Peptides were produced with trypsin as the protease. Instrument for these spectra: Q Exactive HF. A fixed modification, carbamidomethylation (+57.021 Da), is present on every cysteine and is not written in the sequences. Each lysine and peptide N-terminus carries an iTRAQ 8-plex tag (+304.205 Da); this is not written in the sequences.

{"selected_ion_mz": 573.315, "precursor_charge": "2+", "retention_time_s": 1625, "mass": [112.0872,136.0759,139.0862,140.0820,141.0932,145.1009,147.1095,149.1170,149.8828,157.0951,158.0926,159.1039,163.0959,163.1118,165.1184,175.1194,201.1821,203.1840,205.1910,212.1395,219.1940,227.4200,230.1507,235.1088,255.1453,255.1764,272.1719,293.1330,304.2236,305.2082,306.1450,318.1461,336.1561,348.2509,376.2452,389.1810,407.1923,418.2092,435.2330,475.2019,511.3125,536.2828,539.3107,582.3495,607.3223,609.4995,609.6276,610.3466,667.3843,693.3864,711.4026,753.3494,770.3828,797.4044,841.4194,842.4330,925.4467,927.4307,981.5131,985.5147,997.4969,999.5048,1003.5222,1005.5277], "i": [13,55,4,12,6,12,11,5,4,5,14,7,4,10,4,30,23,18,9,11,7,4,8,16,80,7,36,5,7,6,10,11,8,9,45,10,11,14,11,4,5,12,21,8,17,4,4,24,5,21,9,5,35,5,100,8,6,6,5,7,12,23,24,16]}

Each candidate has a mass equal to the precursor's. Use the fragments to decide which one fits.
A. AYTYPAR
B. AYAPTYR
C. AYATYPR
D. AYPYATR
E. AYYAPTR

C, sequence AYATYPR. Matched b and y ions stand at 5 for A, 7 for B, 10 for C, 5 for D and 5 for E.

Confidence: 0.99
Peak labels: 175.1194 = y1, 272.1719 = y2, 435.2330 = y3, 536.2828 = y4, 607.3223 = y5, 770.3828 = y6, 376.2452 = b1, 539.3107 = b2, 610.3466 = b3, 711.4026 = b4, 158.0926 = y1-17, 255.1453 = y2-17, 418.2092 = y3-17, 753.3494 = y6-17, 693.3864 = b4-18, 348.2509 = a1, 511.3125 = a2, 582.3495 = a3, 235.1088 = int YA, 318.1461 = int YAT-18, 336.1561 = int YAT, 112.0872 = immonium R-17, 136.0759 = immonium Y